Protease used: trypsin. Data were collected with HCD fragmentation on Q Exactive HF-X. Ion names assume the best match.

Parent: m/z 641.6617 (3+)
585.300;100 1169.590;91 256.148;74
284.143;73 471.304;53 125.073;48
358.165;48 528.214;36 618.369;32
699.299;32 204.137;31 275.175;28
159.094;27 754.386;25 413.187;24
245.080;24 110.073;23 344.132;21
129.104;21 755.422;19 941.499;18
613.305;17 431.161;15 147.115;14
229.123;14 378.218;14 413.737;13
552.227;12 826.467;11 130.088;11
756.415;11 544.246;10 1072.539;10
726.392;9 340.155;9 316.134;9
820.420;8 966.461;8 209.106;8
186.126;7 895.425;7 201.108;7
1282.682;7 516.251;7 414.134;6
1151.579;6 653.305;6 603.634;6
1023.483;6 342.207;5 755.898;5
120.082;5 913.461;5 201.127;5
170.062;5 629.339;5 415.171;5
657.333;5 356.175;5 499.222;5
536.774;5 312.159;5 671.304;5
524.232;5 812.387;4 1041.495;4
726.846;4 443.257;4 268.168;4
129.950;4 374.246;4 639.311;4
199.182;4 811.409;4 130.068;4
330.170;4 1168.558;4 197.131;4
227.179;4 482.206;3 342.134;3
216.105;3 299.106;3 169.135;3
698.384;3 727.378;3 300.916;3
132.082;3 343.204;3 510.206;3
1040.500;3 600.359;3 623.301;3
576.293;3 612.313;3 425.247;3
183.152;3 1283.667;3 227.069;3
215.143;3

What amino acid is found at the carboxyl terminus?
That is lysine (K).

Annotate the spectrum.
585.300 y11 2+, 1169.590 y11, 256.148 a2, 284.143 b2, 358.165 EDL internal, 528.214 b4, 618.369 y6, 699.299 PMDAHF internal, 204.137 y2, 275.175 y3, 159.094 imm(W), 754.386 b6, 413.187 b3, 245.080 ED internal, 110.073 imm(H), 344.132 PMD internal, 129.104 y1-H2O, 941.499 y9, 431.161 WED internal, 147.115 y1, 229.123 DL internal, 378.218 y7 2+, 413.737 y8 2+, 552.227 PMDAH internal, 826.467 y8, 130.088 y1-NH3, 544.246 WEDL internal, 1072.539 y10, 726.392 a6, 340.155 EDL-H2O internal, 316.134 WE internal, 820.420 y15 2+, 209.106 AH internal, 186.126 y2-H2O, 1282.682 y12, 1151.579 y11-H2O, 653.305 b11 2+, 342.207 DLL internal, 755.898 y14 2+, 120.082 imm(F), 913.461 y16 2+, 201.127 DL-CO internal, 415.171 PMDA internal, 356.175 AHF internal, 536.774 y10 2+, 726.846 b12 2+, 268.168 PVA internal, 374.246 y4, 199.182 LL-CO internal, 811.409 y15-H2O 2+, 1168.558 b10, 197.131 PV internal, 227.179 LL internal, 169.135 PV-CO internal, 698.384 y13 2+, 510.206 b4-H2O, 576.293 y11-H2O 2+, 227.069 ED-H2O internal

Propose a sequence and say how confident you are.
PWEDLLPMDAHFPVAGK, probability 0.99

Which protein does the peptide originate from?
Class I SAM-dependent RNA methyltransferase (RAK27_17705, A0AAW9JYW0, Carnobacterium maltaromaticum), residues 81 to 97.

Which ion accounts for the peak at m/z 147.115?
The ion y1 gives the peak at m/z 147.115; it corresponds to the last residue (K), charge 1+.

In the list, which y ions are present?
y1, y2, y3, y4, y6, y7, y8, y9, y10, y11, y12, y13, y14, y15 and y16.

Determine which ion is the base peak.
m/z 585.300 is y11 2+: the last 11 residues (PMDAHFPVAGK), charge 2+.